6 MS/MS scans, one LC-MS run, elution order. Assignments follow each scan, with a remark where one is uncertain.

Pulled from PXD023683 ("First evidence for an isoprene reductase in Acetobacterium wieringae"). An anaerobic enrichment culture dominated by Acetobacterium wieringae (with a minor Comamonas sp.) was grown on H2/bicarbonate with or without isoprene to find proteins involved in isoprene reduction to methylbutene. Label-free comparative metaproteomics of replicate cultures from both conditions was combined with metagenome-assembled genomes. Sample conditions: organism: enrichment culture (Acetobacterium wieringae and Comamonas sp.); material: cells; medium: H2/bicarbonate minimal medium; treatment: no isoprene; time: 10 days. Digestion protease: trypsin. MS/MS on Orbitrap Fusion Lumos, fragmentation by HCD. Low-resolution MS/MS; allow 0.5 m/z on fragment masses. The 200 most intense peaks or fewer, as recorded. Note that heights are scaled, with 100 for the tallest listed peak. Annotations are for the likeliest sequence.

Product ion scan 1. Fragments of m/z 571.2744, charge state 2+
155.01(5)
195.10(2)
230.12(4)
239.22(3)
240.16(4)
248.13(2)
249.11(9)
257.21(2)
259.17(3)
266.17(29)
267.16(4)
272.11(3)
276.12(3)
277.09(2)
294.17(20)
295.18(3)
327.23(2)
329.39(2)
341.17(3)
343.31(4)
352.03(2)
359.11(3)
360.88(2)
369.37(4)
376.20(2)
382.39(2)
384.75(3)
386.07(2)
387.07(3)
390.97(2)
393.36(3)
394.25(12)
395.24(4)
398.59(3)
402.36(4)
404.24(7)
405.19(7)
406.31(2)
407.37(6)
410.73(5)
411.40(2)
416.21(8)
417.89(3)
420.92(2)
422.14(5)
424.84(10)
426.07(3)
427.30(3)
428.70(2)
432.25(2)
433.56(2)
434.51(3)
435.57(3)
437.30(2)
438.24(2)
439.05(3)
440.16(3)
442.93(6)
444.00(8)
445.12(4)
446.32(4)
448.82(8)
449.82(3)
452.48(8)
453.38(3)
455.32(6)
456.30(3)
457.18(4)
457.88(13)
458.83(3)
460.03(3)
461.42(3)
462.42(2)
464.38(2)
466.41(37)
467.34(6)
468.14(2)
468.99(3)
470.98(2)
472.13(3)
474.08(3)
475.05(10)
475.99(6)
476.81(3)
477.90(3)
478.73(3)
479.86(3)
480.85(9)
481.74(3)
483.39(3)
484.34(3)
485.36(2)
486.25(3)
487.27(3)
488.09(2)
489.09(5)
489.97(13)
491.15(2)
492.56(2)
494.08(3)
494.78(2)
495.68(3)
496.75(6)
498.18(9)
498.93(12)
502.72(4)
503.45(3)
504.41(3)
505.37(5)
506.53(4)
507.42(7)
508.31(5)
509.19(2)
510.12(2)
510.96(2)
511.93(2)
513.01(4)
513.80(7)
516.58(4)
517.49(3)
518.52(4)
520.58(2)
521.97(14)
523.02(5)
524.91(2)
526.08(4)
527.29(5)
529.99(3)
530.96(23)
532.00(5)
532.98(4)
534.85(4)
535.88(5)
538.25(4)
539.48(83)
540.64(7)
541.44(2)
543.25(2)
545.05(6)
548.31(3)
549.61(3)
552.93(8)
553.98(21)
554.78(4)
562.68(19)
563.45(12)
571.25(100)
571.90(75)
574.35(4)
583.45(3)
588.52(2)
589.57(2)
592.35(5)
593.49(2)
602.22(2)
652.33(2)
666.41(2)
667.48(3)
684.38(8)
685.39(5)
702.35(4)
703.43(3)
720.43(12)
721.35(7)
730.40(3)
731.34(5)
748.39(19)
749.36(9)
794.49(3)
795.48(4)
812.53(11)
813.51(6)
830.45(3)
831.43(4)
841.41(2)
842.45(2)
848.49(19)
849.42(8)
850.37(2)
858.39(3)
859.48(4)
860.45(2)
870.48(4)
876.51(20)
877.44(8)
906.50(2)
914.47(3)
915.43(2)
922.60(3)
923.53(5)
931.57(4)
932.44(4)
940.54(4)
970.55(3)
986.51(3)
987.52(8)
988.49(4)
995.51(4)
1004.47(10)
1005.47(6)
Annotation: y2 (294.17), y6 (748.39), y7 (876.51), y8 (1004.47), b2 (266.17), b3 (394.25), b5 (592.35), b6 (720.43), b7 (848.49), b7++ (424.84), b8 (995.51), y3-H2O (404.24), y8-NH3 (987.52), b2-H2O (248.13), b2-NH3 (249.11), b5-H2O (574.35), b7-H2O (830.45), b3 13C (395.24), b5 13C (593.49), b6 13C (721.35), y6 13C (749.36), b7 13C (849.42), y7 13C (877.44), y8-NH3 13C (988.49), y8 13C (1005.47)
ID: HQKPTQQM[Oxidation]Q
Confidence in the match: 0.99
Next best: none

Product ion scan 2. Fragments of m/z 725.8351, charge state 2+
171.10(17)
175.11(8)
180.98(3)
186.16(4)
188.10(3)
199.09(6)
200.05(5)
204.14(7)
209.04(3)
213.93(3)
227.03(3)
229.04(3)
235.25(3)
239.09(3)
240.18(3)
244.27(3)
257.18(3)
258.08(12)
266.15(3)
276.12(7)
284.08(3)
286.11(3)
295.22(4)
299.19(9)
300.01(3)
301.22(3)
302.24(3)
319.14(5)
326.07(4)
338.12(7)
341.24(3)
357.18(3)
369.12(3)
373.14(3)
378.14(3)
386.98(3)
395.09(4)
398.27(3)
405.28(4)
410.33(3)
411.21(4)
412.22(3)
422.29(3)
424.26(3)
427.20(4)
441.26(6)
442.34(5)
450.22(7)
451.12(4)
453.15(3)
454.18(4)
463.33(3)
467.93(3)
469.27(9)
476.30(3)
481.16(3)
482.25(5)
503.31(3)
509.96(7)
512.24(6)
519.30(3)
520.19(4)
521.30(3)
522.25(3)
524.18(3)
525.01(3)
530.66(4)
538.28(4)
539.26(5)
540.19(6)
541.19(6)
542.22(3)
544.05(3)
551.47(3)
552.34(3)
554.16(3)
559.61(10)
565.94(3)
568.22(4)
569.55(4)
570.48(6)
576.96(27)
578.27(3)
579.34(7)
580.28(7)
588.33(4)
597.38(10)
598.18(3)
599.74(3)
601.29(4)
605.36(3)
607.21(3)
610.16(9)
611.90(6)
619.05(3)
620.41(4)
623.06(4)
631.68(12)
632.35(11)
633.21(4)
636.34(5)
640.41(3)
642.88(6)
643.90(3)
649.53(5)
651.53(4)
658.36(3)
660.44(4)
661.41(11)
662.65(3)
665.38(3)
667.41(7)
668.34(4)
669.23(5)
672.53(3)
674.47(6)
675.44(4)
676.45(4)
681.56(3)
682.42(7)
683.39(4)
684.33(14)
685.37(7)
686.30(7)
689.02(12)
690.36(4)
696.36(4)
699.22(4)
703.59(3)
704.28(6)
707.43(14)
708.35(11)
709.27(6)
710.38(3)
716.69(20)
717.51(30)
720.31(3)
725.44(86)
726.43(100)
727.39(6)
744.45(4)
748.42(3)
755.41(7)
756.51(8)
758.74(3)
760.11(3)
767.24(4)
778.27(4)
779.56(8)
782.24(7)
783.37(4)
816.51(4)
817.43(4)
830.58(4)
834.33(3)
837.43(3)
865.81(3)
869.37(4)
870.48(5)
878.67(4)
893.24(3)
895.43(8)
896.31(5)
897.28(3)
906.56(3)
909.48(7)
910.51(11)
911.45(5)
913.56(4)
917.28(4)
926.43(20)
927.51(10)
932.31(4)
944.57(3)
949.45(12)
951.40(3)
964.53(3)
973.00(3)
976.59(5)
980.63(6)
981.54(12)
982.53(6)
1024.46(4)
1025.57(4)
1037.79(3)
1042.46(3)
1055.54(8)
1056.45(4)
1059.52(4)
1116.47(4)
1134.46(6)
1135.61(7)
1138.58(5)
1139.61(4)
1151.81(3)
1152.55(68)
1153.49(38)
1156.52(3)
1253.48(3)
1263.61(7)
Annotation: y2 (204.14), y3 (319.14), y4 (450.22), y5 (597.38), y6 (684.33), y7 (755.41), y8 (869.37), y9 (926.43), y10 (1055.54), y11 (1152.55), y11++ (576.96), b2 (171.10), b3 (299.19), b7 (696.36), y2-H2O (186.16), y5-H2O (579.34), b9-NH3 (837.43), y5 13C (598.18), y6 13C (685.37), y9 13C (927.51), y10 13C (1056.45), y11 13C (1153.49)
ID: VAQPEGNASFMN[Deamidated]GK
Confidence in the match: 0.98
Next best: none

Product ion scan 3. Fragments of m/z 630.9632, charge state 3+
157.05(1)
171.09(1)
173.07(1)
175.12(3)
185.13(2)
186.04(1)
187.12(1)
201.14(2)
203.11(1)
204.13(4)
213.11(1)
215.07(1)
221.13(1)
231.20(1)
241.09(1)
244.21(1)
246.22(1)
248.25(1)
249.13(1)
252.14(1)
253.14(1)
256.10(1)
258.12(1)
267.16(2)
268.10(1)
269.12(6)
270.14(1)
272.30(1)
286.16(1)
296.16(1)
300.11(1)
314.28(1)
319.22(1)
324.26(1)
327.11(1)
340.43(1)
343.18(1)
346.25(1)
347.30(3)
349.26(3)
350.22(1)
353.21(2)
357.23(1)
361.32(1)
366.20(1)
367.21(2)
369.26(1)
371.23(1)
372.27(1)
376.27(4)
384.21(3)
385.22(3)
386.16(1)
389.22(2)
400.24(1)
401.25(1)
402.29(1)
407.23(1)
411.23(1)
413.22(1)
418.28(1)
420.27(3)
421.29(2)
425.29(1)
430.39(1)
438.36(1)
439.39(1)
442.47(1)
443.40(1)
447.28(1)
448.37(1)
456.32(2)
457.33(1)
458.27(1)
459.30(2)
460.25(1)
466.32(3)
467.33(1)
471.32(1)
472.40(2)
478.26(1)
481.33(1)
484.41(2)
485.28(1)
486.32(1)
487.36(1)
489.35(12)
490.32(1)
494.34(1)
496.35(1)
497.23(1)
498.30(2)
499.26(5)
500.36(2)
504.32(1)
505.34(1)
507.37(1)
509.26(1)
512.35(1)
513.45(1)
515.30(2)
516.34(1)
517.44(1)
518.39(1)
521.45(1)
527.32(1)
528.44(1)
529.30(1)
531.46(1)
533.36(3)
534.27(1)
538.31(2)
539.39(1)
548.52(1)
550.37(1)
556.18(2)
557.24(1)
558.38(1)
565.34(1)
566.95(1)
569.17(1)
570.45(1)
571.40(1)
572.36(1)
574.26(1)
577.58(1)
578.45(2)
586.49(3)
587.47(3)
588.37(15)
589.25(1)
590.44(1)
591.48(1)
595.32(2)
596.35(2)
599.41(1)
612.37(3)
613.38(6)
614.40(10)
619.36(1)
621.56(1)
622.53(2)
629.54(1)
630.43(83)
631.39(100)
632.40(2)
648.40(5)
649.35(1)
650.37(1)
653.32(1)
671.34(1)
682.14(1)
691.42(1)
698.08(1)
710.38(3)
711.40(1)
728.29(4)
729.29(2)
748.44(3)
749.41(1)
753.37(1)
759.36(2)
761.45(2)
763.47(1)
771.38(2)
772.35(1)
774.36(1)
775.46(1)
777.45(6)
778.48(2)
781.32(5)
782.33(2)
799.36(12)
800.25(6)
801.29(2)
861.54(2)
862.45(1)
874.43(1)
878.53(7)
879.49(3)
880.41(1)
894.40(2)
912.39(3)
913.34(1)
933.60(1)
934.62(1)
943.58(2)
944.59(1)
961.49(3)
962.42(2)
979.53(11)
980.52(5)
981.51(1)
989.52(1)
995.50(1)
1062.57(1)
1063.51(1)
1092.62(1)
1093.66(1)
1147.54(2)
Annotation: y2 (248.25), y3 (349.26), y4 (420.27), y5 (533.36), y6 (648.40), y7 (777.45), y8 (878.53), y9 (979.53), y10 (1092.62), y17+++ (588.37), b2 (267.16), b3 (324.26), b4 (425.29), b5 (556.18), b7 (728.29), b8 (799.36), b9 (912.39), b10++ (507.37), b12++ (622.53), y4-H2O (402.29), b4-H2O (407.23), b6-H2O (653.32), b8-H2O (781.32), b9-H2O (894.40), b12-H2O++ (613.38), a3 (296.16), y3 13C (350.22), y5 13C (534.27), y6 13C (649.35), b7 13C (729.29), y7 13C (778.48), b8 13C (800.25), y8 13C (879.49), b9 13C (913.34), y9 13C (980.52)
ID: EHGTMN[Deamidated]GAITTEDIATTK
Confidence in the match: 0.95
Next best: none

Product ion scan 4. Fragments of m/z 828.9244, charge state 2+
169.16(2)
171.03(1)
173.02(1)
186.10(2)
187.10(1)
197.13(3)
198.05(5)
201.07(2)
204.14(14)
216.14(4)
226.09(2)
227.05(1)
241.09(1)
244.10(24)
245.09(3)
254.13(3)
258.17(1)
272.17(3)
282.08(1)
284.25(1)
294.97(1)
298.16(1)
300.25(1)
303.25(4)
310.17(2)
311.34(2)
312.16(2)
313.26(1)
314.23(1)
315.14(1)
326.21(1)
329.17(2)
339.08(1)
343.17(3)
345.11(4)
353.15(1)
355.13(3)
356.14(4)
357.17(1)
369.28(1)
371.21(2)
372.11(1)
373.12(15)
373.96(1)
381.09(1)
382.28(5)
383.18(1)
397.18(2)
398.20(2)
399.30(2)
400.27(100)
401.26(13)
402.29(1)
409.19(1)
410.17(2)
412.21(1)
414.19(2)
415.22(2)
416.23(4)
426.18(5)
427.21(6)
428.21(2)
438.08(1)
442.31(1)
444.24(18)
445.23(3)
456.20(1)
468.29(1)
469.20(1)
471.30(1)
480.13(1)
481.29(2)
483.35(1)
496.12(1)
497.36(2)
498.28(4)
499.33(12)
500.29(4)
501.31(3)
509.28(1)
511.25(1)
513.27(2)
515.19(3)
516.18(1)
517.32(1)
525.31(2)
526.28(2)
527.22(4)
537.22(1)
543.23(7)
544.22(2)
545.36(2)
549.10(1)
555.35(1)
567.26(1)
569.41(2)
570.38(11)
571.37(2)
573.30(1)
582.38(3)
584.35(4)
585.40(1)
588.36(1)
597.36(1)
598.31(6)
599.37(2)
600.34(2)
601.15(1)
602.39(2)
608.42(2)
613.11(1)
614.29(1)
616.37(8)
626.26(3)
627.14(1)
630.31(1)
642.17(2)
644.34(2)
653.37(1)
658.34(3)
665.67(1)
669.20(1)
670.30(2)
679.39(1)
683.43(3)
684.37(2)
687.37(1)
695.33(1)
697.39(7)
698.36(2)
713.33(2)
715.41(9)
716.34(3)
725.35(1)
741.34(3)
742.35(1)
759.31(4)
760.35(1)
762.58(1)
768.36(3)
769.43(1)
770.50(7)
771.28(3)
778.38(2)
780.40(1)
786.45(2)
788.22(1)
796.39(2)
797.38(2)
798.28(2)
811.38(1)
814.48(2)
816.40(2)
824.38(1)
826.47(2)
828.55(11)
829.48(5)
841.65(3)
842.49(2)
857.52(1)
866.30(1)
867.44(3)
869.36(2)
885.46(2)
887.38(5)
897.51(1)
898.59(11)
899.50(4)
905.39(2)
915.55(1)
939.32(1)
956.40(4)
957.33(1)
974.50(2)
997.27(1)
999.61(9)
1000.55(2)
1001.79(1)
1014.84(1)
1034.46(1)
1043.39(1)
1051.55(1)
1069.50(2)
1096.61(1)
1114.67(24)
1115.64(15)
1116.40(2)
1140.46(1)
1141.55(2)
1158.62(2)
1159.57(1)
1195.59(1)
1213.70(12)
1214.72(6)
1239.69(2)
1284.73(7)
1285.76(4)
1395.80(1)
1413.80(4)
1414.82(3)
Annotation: y2 (204.14), y3 (303.25), y4 (400.27), y5 (499.33), y6 (570.38), y7 (683.43), y8 (770.50), y9 (841.65), y10 (898.59), y11 (999.61), y12 (1114.67), y13 (1213.70), y14 (1284.73), y15 (1413.80), b2 (244.10), b3 (373.12), b4 (444.24), b5 (543.23), b6 (658.34), b7 (759.31), b9 (887.38), y4-H2O (382.28), y5-H2O (481.29), b2-H2O (226.09), b3-H2O (355.13), b3-NH3 (356.14), b4-H2O (426.18), b4-NH3 (427.21), b5-H2O (525.31), b5-NH3 (526.28), b7-H2O (741.34), b10-H2O (956.40), a2 (216.14), a3 (345.11), a4 (416.23), a5 (515.19), b3-NH3 13C (357.17), b3 13C (373.96), y4-H2O 13C (383.18), y4 13C (401.26), b4-NH3 13C (428.21), b4 13C (445.23), b5 13C (544.22), y6 13C (571.37), y7 13C (684.37), b7 13C (760.35), y10 13C (899.50), b10-H2O 13C (957.33), y11 13C (1000.55), y12 13C (1115.64), y13 13C (1214.72), y14 13C (1285.76), y15 13C (1414.82)
ID: N[Deamidated]QEAVDTGASIAVPVGK
Confidence in the match: 0.90
Next best: NQ[Deamidated]EAVDTGASIAVPVGK (prob. 0.05)

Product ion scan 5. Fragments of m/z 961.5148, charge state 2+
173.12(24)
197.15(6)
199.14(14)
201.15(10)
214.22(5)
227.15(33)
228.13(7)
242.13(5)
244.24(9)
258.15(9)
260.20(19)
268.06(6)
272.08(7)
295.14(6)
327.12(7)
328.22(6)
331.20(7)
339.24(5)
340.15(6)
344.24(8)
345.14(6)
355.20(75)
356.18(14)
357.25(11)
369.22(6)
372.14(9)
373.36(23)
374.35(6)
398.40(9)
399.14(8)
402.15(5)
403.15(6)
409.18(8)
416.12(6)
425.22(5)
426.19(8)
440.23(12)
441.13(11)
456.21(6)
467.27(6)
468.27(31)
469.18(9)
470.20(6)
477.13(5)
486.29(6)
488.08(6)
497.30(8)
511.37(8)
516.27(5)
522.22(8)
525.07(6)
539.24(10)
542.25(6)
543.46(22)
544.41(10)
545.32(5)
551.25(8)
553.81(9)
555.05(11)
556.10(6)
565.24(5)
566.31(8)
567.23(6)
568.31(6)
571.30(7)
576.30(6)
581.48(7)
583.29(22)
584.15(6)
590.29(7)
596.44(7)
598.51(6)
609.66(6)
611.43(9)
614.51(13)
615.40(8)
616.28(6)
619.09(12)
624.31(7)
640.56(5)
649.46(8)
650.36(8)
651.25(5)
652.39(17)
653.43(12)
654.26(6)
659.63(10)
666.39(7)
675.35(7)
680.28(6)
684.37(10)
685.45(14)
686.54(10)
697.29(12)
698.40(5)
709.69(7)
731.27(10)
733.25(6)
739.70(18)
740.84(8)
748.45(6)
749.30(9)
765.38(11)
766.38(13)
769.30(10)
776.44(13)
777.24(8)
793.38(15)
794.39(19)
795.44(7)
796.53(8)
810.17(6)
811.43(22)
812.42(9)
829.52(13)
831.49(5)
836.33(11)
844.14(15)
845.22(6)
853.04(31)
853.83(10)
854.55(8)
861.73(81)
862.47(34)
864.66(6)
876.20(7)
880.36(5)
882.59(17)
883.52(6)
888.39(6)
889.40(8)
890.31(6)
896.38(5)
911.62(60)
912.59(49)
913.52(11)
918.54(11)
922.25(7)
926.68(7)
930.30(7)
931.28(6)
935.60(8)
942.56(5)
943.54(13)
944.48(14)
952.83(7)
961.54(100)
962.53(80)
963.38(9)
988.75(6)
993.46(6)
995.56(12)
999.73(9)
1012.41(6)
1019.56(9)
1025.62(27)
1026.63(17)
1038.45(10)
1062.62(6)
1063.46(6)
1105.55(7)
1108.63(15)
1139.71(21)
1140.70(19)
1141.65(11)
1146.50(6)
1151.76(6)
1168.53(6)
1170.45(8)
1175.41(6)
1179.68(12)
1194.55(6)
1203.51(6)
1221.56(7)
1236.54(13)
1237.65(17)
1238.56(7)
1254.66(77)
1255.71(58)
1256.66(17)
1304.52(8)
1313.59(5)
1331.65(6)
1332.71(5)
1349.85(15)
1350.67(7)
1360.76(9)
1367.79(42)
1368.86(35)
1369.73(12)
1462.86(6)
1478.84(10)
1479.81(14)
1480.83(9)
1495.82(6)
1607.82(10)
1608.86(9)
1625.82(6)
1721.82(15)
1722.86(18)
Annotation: y2 (260.20), y3 (373.36), y4 (486.29), y5 (543.46), y6 (614.51), y7 (685.45), y9 (911.62), y10 (1025.62), y11 (1139.71), y12 (1254.66), y13 (1367.79), y14 (1495.82), y14++ (748.45), y16 (1721.82), y16++ (861.73), b2 (201.15), b10 (1108.63), b11 (1237.65), y6-H2O (596.44), y8-H2O (796.53), y14-NH3 (1478.84), b4-H2O (409.18), b6-H2O (650.36), b7-H2O (765.38), b7-NH3 (766.38), b8-NH3 (880.36), b9-H2O (993.46), a2 (173.12), prec-H2O++ (952.83), y3 13C (374.35), y5 13C (544.41), y10 13C (1026.63), y11 13C (1140.70), b11 13C (1238.56), y12 13C (1255.71), y13 13C (1368.86), y16 13C (1722.86)
ID: TVPEQLN[Deamidated]NNPEAAGIILK
Confidence in the match: 0.50
Next best: TVPEQLNNN[Deamidated]PEAAGIILK (prob. 0.25); TVPEQLNN[Deamidated]NPEAAGIILK (prob. 0.25)

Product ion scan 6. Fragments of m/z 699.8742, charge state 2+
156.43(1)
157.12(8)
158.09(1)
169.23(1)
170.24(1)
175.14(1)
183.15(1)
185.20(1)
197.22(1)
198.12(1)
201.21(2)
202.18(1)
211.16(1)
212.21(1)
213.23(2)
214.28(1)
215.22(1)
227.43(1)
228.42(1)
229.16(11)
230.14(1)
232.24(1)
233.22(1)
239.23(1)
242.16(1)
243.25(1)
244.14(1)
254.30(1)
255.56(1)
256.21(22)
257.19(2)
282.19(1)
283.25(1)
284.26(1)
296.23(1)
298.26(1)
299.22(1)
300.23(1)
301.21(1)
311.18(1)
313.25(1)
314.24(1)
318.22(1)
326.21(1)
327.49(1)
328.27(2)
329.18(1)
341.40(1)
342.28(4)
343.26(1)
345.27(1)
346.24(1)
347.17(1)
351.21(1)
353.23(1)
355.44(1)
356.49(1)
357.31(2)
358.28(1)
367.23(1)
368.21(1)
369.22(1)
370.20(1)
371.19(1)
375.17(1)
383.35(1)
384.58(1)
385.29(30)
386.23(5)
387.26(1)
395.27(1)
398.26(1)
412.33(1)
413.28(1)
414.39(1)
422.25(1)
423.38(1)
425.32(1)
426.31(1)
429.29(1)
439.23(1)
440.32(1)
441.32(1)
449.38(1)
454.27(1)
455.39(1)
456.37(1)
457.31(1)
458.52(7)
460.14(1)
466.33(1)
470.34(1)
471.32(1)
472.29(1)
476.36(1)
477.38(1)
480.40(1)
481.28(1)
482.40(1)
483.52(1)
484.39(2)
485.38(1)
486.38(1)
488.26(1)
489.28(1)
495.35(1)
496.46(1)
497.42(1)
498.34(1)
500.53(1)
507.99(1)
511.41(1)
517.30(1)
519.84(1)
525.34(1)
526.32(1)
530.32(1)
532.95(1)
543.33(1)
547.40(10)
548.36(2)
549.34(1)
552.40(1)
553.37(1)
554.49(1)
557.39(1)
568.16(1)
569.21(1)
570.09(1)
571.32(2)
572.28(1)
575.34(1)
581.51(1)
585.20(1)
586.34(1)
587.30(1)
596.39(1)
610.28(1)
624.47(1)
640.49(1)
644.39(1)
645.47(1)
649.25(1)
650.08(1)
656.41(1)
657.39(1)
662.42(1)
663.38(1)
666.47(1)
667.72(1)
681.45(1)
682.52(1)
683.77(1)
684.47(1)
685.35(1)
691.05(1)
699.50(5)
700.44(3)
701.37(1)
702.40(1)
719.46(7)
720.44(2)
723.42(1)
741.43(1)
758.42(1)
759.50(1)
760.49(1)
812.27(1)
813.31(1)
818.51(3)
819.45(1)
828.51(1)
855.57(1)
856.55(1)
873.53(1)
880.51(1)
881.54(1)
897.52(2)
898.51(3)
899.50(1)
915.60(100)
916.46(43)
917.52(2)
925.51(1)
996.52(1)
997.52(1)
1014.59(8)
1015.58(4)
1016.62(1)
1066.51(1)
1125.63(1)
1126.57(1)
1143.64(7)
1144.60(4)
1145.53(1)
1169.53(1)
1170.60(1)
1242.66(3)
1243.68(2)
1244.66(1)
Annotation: y5 (547.40), y8 (818.51), y9 (915.60), y10 (1014.59), y11 (1143.64), y12 (1242.66), b1 (157.12), b2 (256.21), b3 (385.29), b4 (484.39), y3-NH3 (328.27), y9-H2O (897.52), y9-NH3 (898.51), b3 13C (386.23), b4 13C (485.38), y5 13C (548.36), y8 13C (819.45), y9-NH3 13C (899.50), y9 13C (916.46), y10 13C (1015.58), y11 13C (1144.60), y12 13C (1243.68)
ID: [Carbamyl]-IVEVPVGDAMIGR
Confidence in the match: 0.85
Next best: other (prob. 0.15)